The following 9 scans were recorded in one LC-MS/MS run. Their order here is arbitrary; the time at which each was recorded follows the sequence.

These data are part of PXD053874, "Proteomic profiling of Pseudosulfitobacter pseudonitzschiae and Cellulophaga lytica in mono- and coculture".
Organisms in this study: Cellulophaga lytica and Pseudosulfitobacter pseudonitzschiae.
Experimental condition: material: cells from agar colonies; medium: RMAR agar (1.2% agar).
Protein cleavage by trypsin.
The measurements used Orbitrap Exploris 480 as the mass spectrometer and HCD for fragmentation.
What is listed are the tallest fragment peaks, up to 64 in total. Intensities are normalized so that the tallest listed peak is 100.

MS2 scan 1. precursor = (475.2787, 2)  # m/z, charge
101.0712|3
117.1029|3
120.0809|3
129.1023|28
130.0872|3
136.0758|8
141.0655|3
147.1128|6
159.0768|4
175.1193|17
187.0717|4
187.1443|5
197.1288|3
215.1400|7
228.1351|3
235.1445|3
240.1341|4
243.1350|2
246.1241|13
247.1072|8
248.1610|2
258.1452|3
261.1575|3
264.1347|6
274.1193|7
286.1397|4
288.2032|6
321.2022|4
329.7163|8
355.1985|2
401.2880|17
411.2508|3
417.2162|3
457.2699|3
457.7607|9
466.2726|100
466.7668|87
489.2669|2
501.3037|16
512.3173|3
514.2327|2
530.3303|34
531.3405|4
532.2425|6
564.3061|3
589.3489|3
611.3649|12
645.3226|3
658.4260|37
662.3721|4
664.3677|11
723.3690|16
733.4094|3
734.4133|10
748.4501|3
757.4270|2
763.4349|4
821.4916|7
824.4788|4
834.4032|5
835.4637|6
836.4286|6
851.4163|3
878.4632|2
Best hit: QYKELLR
Estimated probability: 99%
Could also be: none found
Matched peaks:
precursor-H2O^2	466.2726
precursor-NH3^2	466.7668
y5	658.4260
y4	530.3303
y1	175.1193
y3	401.2880
imm Y	136.0758
y5^2	329.7163
internal EL-CO	215.1400
y6	821.4916
b2-H2O	274.1193
a2	264.1347
b4-NH3	532.2425
y2	288.2032
y5-NH3^2	321.2022
internal KE-H2O	240.1341
b5-NH3	645.3226
y6^2	411.2508
y4-H2O	512.3173
internal KE	258.1452
a1	101.0712
b6-H2O	757.4270
internal EL	243.1350
Elution time: 14.9 minutes

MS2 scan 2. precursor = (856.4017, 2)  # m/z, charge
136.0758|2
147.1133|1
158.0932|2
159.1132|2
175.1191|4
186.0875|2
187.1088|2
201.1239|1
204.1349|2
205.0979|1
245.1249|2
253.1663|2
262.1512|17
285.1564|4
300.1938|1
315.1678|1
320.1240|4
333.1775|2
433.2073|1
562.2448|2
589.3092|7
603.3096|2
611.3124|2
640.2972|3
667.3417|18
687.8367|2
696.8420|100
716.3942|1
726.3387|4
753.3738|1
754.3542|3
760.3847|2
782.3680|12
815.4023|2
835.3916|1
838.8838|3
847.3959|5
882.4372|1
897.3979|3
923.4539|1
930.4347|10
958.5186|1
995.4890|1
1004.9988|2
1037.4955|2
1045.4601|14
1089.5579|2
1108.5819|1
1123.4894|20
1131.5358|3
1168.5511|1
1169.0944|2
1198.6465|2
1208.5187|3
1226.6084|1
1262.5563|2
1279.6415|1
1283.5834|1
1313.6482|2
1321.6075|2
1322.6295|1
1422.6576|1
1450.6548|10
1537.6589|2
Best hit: GFDIRPEDDYLESR
Estimated probability: 99%
Could also be: none found
Matched peaks:
y11^2	696.8420
y9	1123.4894
y5	667.3417
y2	262.1512
b9	1045.4601
y6	782.3680
b8	930.4347
b12	1450.6548
b5	589.3092
precursor-H2O^2	847.3959
b3	320.1240
y1	175.1191
b10	1208.5187
y7	897.3979
y10^2	640.2972
y12^2	754.3542
b11	1321.6075
y2-NH3	245.1249
b7	815.4023
y9^2	562.2448
imm Y	136.0758
y1-NH3	158.0932
y11-H2O^2	687.8367
y10-NH3	1262.5563
a12	1422.6576
b2	205.0979
b4	433.2073
Likely also present: ANVISHMELIGNVEGK, charge 2, m/z 855.95; its peaks: y1 147.1133, b2 186.0875, y2 204.1349, b3 285.1564, y3 333.1775, y6 603.3096, y7 716.3942, b7 753.3738, y9 958.5186, y10 1089.5579, b10 1108.5819, b12 1279.6415, y12 1313.6482
Elution time: 29.2 minutes

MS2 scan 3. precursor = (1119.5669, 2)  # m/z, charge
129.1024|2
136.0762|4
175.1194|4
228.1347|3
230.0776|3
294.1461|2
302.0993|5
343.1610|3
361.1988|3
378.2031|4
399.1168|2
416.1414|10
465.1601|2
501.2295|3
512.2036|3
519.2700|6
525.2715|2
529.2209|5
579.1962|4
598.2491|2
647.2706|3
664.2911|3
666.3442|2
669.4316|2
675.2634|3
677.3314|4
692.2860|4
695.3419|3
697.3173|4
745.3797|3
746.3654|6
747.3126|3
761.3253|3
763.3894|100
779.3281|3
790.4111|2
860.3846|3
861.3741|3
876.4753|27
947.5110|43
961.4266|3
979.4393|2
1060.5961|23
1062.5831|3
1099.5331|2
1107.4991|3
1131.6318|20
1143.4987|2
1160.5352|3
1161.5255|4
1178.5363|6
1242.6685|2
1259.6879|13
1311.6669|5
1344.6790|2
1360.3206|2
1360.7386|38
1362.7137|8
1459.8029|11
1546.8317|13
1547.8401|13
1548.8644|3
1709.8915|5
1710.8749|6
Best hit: INDGEYSVTQAIALPFGTWR
Estimated probability: 99%
Could also be: none found
Matched peaks:
y6	763.3894
y8	947.5110
y12	1360.7386
y7	876.4753
y9	1060.5961
y10	1131.6318
y14 iso1	1547.8401
y11	1259.6879
y14	1546.8317
y13	1459.8029
internal NDGE	416.1414
y6-NH3	746.3654
b11	1178.5363
y4	519.2700
b5	529.2209
y15	1709.8915
internal DGE	302.0993
b6	692.2860
y1	175.1194
imm Y	136.0762
b2	228.1347
b3	343.1610
a6	664.2911
internal ND	230.0776
b8-H2O	860.3846
y2	361.1988
b7	779.3281
y6-H2O	745.3797
b8-NH3	861.3741
b10	1107.4991
b6-NH3	675.2634
a5	501.2295
b11-H2O	1160.5352
b9-H2O	961.4266
b5-NH3	512.2036
b9	979.4393
y5	666.3442
y11-NH3	1242.6685
internal DGEY	465.1601
Elution time: 47.0 minutes

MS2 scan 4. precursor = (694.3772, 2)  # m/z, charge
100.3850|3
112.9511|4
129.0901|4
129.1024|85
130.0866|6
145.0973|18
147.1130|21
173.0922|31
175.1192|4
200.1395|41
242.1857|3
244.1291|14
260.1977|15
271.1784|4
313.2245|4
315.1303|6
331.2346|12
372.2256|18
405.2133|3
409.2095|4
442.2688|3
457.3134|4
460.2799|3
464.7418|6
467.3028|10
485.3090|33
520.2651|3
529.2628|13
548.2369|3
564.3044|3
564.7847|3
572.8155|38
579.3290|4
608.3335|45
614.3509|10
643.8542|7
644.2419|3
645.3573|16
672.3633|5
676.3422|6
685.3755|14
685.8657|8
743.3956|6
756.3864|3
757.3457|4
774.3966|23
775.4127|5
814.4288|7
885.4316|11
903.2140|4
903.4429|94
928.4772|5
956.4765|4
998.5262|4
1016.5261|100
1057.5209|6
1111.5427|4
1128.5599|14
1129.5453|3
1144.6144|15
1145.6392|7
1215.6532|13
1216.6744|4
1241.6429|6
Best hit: TAAKIEEANEALK
Estimated probability: 99%
Could also be: none found
Matched peaks:
y9	1016.5261
y8	903.4429
y1-H2O	129.1024
y11^2	608.3335
internal AK	200.1395
y10^2	572.8155
b5	485.3090
b2	173.0922
y7	774.3966
y1	147.1130
b4	372.2256
a2	145.0973
y6	645.3573
y10	1144.6144
y2	260.1977
b11	1128.5599
precursor-H2O^2	685.3755
b3	244.1291
y11	1215.6532
b10^2	529.2628
y3	331.2346
y8-H2O	885.4316
b6	614.3509
b5-H2O	467.3028
precursor-NH3^2	685.8657
b8	814.4288
y12^2	643.8542
y1-NH3	130.0866
b12	1241.6429
b9^2	464.7418
b10	1057.5209
internal EAN	315.1303
b7	743.3956
b9	928.4772
a5	457.3134
y9-H2O	998.5262
internal AAK	271.1784
y3-H2O	313.2245
y4-H2O	442.2688
y2-H2O	242.1857
y4	460.2799
b11^2	564.7847
y10-NH3^2	564.3044
y7-H2O	756.3864
Elution time: 14.6 minutes

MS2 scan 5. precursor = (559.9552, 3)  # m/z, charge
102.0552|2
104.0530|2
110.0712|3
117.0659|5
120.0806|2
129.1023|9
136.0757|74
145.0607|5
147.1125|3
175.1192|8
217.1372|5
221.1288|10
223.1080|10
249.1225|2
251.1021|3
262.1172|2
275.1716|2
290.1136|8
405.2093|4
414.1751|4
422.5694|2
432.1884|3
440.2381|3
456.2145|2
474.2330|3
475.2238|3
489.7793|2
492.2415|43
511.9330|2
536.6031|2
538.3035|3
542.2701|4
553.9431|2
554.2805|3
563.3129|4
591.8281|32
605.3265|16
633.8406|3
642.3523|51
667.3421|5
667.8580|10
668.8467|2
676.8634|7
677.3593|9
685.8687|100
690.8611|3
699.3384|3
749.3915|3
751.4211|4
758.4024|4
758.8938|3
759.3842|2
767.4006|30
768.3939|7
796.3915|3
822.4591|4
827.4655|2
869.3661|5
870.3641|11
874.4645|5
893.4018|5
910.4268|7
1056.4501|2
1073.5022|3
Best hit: GSYSTGFRAPTLHQR
Estimated probability: 99%
Could also be: none found
Matched peaks:
y12^2	685.8687
imm Y	136.0757
y11^2	642.3523
y10^2	591.8281
y13^2	767.4006
internal SY-CO	223.1080
y12-NH3^2	677.3593
y1	175.1192
b3-H2O	290.1136
y12-H2O^2	676.8634
a2	117.0659
b2	145.0607
y6	751.4211
y9^2	563.3129
y7	822.4591
y13-NH3^2	758.8938
internal SY	251.1021
y11-NH3^2	633.8406
precursor-NH3^3	554.2805
y3	440.2381
imm H	110.0712
y13^3	511.9330
imm F	120.0806
y8^2	489.7793
Elution time: 18.6 minutes

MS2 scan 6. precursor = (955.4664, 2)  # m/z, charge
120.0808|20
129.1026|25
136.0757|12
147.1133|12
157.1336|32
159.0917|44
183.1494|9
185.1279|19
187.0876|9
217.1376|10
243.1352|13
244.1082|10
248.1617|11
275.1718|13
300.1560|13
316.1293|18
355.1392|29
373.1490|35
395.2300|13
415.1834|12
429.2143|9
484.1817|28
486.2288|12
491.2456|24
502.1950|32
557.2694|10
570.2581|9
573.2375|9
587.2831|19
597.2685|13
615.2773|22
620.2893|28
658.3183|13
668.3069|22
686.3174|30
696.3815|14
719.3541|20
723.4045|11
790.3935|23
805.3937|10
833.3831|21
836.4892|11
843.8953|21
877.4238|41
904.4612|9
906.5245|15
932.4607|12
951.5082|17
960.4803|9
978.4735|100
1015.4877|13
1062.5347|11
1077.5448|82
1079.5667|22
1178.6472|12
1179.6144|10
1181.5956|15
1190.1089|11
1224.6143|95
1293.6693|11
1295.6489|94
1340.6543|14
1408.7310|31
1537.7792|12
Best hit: EGWELAFVTSAVESEAGK
Estimated probability: 99%
Could also be: none found
Matched peaks:
y10	978.4735
y12	1224.6143
y13	1295.6489
y11	1077.5448
imm W	159.0917
y9	877.4238
b3	373.1490
internal LA-CO	157.1336
b4	502.1950
y14	1408.7310
b6	686.3174
b3-H2O	355.1392
b4-H2O	484.1817
y6	620.2893
y1-H2O	129.1026
y5	491.2456
y8	790.3935
b5	615.2773
b6-H2O	668.3069
b7	833.3831
y7	719.3541
imm F	120.0808
a5	587.2831
internal LA	185.1279
internal WE	316.1293
internal AVE	300.1560
y3	275.1718
internal EL	243.1352
b5-H2O	597.2685
b9-H2O	1015.4877
a6	658.3183
y1	147.1133
y15	1537.7792
b8	932.4607
a7	805.3937
internal GW	244.1082
internal WEL	429.2143
a8	904.4612
Elution time: 47.9 minutes

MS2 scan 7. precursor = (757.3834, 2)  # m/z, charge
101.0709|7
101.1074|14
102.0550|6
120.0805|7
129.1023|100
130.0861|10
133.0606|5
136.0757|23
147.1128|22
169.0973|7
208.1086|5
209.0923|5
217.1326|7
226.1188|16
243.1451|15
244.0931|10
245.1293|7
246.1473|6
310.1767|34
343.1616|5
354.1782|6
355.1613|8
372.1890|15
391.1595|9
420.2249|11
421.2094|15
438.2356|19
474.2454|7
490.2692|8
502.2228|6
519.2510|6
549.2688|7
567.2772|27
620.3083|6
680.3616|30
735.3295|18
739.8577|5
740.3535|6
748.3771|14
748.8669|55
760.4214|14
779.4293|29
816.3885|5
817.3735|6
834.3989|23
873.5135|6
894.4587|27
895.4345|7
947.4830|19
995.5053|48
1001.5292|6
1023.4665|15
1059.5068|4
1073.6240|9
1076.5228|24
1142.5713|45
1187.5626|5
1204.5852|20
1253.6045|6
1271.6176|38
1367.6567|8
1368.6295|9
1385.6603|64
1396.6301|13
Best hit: KNEFTDVLEQYK
Estimated probability: 99%
Could also be: none found
Matched peaks:
y1-H2O	129.1023
y11	1385.6603
precursor-NH3^2	748.8669
y8	995.5053
y9	1142.5713
y10	1271.6176
y2	310.1767
y5	680.3616
y6	779.4293
y4	567.2772
y7	894.4587
b9	1076.5228
b7	834.3989
imm Y	136.0757
y1	147.1128
b10	1204.5852
y3	438.2356
b8	947.4830
b6	735.3295
b2-NH3	226.1188
b3	372.1890
y3-NH3	421.2094
b2	243.1451
precursor-H2O^2	748.3771
a1	101.1074
y3-H2O	420.2249
internal NE	244.0931
y1-NH3	130.0861
internal NEF	391.1595
y11-NH3	1368.6295
b11	1367.6567
b3-NH3	355.1613
imm Q	101.0709
imm F	120.0805
y4-H2O	549.2688
b8^2	474.2454
b4	519.2510
imm E	102.0550
b3-H2O	354.1782
b5	620.3083
b7-NH3	817.3735
y10-H2O	1253.6045
b10-NH3	1187.5626
b7-H2O	816.3885
b9-NH3	1059.5068
Elution time: 30.3 minutes

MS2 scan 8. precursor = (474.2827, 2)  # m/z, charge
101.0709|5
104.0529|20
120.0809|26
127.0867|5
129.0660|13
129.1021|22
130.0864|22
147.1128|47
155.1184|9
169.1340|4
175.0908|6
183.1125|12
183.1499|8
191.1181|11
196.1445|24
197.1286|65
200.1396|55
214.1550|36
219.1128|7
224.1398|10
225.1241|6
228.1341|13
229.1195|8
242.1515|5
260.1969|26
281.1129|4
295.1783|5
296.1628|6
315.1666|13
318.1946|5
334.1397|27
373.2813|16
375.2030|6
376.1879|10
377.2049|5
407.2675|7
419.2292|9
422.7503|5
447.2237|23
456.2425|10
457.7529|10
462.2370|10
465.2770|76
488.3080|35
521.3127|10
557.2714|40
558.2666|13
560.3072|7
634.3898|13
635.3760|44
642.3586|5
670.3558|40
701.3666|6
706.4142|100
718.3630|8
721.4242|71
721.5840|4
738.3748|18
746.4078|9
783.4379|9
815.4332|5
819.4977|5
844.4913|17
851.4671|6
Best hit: QIAFDLIK
Estimated probability: 99%
Could also be: none found
Matched peaks:
y6	706.4142
precursor-H2O^2	465.2770
y1	147.1128
y5	635.3760
b6-H2O	670.3558
b5-H2O	557.2714
a2	214.1550
y4	488.3080
internal AFD	334.1397
y2	260.1969
imm F	120.0809
internal IAFD	447.2237
y1-NH3	130.0864
y1-H2O	129.1021
y3	373.2813
internal AF-CO	191.1181
b2-H2O	224.1398
internal FDL	376.1879
b7-H2O	783.4379
internal DL	229.1195
internal AF	219.1128
b3-NH3	296.1628
b2-NH3	225.1241
y7	819.4977
b2	242.1515
a1	101.0709
y5^2	318.1946
b3-H2O	295.1783
Elution time: 33.8 minutes

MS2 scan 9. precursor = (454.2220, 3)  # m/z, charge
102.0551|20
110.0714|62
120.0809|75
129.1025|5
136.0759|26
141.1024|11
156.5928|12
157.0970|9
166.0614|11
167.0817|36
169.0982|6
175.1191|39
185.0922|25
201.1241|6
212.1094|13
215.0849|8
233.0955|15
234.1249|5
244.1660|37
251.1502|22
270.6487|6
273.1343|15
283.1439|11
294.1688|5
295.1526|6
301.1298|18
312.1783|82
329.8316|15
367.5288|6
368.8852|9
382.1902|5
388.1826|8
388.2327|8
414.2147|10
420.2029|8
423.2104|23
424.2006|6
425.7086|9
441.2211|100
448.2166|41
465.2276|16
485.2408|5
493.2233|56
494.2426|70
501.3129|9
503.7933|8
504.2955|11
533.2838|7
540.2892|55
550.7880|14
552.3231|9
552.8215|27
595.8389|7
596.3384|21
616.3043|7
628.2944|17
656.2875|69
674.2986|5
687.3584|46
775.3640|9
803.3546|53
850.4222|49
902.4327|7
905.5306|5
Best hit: EMIHYFVEHR
Estimated probability: 99%
Could also be: none found
Matched peaks:
y3	441.2211
y2	312.1783
imm F	120.0809
y7^2	494.2426
b5-H2O	656.2875
imm H	110.0714
b4-H2O	493.2233
y4	540.2892
b6-H2O	803.3546
y6	850.4222
y5	687.3584
precursor-H2O^3	448.2166
y1	175.1191
imm Y	136.0759
y3-H2O	423.2104
internal IH	251.1502
a1	102.0551
internal HY	301.1298
a2	233.0955
y7^3	329.8316
internal HY-CO	273.1343
y8^2	550.7880
y3-H2O^2	212.1094
y2^2	156.5928
internal IHY	414.2147
y9^2	616.3043
b7-H2O	902.4327
y4^2	270.6487
y8^3	367.5288
y2-NH3	295.1526
y7-H2O^2	485.2408
b5	674.2986
y2-H2O	294.1688
internal MIH	382.1902
Elution time: 22.6 minutes